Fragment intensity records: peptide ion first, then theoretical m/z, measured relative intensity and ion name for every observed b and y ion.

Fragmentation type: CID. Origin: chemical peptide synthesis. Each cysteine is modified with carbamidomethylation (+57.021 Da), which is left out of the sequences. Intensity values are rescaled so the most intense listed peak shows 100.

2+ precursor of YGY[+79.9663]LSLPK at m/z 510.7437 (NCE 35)
147.113 5 y1
221.092 21 b2
244.166 73 y2
357.250 35 y3
429.212 14 y7^2
444.282 36 y4
464.122 46 b3
557.366 46 y5
577.206 17 b4
664.238 33 b5
777.322 36 b6
800.395 75 y6
857.417 100 y7
874.375 14 b7

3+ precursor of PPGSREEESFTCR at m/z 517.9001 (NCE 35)
377.180 2 b7^2
436.197 2 y3
441.701 2 b8^2
583.266 1 y4
670.298 3 y5
679.294 15 y11^2
727.820 100 y12^2
799.340 1 y6

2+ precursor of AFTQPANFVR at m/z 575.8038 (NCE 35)
175.119 2 y1
219.113 6 b2
274.187 2 y2
320.160 7 b3
352.198 1 y6^2
416.227 4 y7^2
421.256 4 y3
448.219 13 b4
466.751 37 y8^2
535.299 6 y4
540.285 3 y9^2
545.272 3 b5
606.336 2 y5
616.309 2 b6
703.389 100 y6
730.352 2 b7
831.447 9 y7
877.420 2 b8
932.495 10 y8
976.489 4 b9